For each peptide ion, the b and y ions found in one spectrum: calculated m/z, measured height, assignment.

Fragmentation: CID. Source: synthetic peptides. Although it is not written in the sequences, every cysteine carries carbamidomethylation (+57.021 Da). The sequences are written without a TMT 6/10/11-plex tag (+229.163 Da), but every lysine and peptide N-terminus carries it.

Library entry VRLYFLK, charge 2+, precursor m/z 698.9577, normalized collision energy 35
329.239	120	b(1)
376.276	869	y(1)
381.247	10	b(4)^2+
400.249	30	y(4)^2+
456.791	30	y(5)^2+
485.340	529	b(2)
489.360	310	y(2)
511.323	60	b(6)^2+
534.842	190	y(6)^2+
598.424	250	b(3)
636.428	450	y(3)
761.487	140	b(4)
799.492	529	y(4)
908.556	210	b(5)
912.576	999	y(5)
1021.640	839	b(6)
1068.677	90	y(6)

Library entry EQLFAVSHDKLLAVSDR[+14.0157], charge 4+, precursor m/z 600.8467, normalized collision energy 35
189.135	80	y(1)
304.162	10	y(2)
359.213	30	b(1)
391.194	60	y(3)
466.275	190	y(10)^3+
487.271	310	b(2)
490.262	140	y(4)
495.286	140	y(11)^3+
528.309	110	y(12)^3+
538.640	450	b(10)^3+
551.988	100	y(13)^3+
561.299	400	y(5)
571.314	90	b(8)^2+
572.866	480	y(8)^2+
576.335	789	b(11)^3+
614.029	420	b(12)^3+
628.827	210	b(9)^2+
630.380	549	y(9)^2+
637.708	350	b(13)^3+
638.705	50	y(15)^3+
670.731	150	b(14)^3+
674.383	230	y(6)
681.391	30	y(16)^3+
698.909	470	y(10)^2+
699.742	360	b(15)^3+
738.084	519	b(16)^3+
742.425	999	y(11)^2+
747.424	220	b(4)
787.467	100	y(7)
791.959	370	y(12)^2+
807.456	20	b(10)^2+
818.461	490	b(5)
827.478	320	y(13)^2+
901.012	90	y(14)^2+
917.529	160	b(6)
956.059	20	b(13)^2+
957.554	10	y(15)^2+
1004.561	90	b(7)
1005.593	70	b(14)^2+

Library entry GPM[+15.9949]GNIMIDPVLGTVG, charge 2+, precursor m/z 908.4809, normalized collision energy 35
642.382	222	y(7)
757.409	444	y(8)
815.428	333	b(6)
870.493	999	y(9)
946.469	111	b(7)
1001.534	222	y(10)
1059.553	888	b(8)
1174.580	444	b(9)
1370.701	222	b(11)
1483.785	111	b(12)

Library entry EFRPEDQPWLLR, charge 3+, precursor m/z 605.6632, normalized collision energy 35
175.119	20	y(1)
288.203	20	y(2)
331.695	80	b(3)^2+
342.713	40	y(5)^2+
359.213	90	b(1)
401.287	40	y(3)
444.742	110	b(5)^2+
502.256	999	b(6)^2+
506.281	30	b(2)
566.285	180	b(7)^2+
577.304	40	y(9)^2+
587.366	60	y(4)
614.812	20	b(8)^2+
662.382	20	b(3)
684.419	170	y(5)
707.851	120	b(9)^2+
728.888	230	y(11)^2+
764.393	440	b(10)^2+
812.478	400	y(6)
820.935	300	b(11)^2+
927.505	60	y(7)
1003.505	30	b(6)
1153.600	50	y(9)

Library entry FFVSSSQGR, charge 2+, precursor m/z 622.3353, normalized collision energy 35
175.119	10	y(1)
232.140	20	y(2)
360.199	40	y(3)
377.239	470	b(1)
447.231	90	y(4)
524.307	799	b(2)
534.263	120	y(5)
710.407	300	b(4)
720.363	400	y(7)
797.440	190	b(5)
867.432	999	y(8)
884.472	180	b(6)
1012.530	180	b(7)
1069.552	190	b(8)

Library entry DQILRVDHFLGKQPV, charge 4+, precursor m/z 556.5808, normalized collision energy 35
215.139	70	y(2)
345.197	20	b(1)
402.898	40	b(8)^3+
435.784	20	y(6)^2+
451.921	120	b(9)^3+
456.933	10	y(10)^3+
489.615	80	b(10)^3+
509.318	60	y(7)^2+
535.314	160	b(7)^2+
603.843	340	b(8)^2+
627.042	50	y(14)^3+
627.709	190	b(12)^3+
670.395	999	b(13)^3+
677.377	170	b(9)^2+
700.456	10	y(4)
733.919	20	b(10)^2+
757.477	100	y(5)
762.946	10	y(11)^2+
870.561	20	y(6)
940.059	20	y(14)^2+

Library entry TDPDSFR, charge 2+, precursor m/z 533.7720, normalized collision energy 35
175.119	20	y(1)
331.218	10	b(1)
409.219	390	y(3)
446.245	999	b(2)
621.299	839	y(5)
658.325	330	b(4)
745.357	30	b(5)
892.425	20	b(6)

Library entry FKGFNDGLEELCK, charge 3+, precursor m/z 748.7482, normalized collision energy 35
367.752	10	b(2)^2+
376.276	70	y(1)
377.239	20	b(1)
469.797	30	b(4)^2+
526.818	80	b(5)^2+
536.306	270	y(2)
584.332	999	b(6)^2+
612.843	160	b(7)^2+
649.390	170	y(3)
669.385	160	b(8)^2+
727.363	10	y(10)^2+
733.906	220	b(9)^2+
734.497	110	b(2)
778.433	150	y(4)
791.518	10	b(3)
798.427	270	b(10)^2+
854.969	150	b(11)^2+
907.476	140	y(5)
934.984	60	b(12)^2+
938.586	20	b(4)
1020.560	20	y(6)
1052.629	10	b(5)
1077.581	350	y(7)
1167.656	30	b(6)
1192.608	20	y(8)
1306.651	10	y(9)
1337.762	20	b(8)